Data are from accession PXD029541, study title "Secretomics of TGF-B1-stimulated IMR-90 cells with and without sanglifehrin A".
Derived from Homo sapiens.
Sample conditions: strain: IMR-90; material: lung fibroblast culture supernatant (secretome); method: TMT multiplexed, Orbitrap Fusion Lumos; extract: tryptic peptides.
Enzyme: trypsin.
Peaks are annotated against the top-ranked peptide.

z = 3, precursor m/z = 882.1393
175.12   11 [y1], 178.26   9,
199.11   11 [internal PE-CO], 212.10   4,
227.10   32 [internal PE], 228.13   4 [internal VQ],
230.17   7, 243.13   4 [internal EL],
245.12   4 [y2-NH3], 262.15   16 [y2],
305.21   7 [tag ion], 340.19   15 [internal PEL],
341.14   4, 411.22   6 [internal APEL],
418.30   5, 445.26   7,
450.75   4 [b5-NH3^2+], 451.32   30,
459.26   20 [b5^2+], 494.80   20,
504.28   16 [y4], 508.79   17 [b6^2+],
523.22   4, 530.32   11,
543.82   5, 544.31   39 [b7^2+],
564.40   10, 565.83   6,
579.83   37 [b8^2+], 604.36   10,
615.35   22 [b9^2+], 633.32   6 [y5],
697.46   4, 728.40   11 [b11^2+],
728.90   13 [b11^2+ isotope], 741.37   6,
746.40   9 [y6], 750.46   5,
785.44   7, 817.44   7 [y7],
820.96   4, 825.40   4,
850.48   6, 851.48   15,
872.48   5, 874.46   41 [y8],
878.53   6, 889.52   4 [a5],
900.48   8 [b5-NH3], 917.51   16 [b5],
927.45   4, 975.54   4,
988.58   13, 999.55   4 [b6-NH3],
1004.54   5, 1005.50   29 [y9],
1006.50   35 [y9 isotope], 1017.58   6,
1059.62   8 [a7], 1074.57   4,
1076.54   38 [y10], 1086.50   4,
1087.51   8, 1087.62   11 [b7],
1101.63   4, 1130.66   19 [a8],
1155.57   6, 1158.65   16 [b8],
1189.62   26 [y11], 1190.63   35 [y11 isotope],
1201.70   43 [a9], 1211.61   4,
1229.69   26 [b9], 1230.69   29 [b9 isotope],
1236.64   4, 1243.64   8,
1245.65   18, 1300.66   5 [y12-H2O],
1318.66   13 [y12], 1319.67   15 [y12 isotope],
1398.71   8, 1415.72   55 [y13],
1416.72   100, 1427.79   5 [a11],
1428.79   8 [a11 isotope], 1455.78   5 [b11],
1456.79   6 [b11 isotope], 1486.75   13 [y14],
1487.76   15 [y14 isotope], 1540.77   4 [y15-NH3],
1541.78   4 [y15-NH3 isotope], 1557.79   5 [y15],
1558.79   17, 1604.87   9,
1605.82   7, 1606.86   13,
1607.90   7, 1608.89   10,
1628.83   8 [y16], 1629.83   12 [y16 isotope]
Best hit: (tmtpro)-RDVQNVAAAPELAMGALELESR, 0.99
Mods: a TMTpro tag on the N-terminus; Elemental formula: C106[13C]7H191N31[15N]2O37S; Bonds covered: 16 of 21; From protein: Sulfhydryl oxidase 1 (QSOX1, O00391); Precursor neutral mass: 2643.396 Da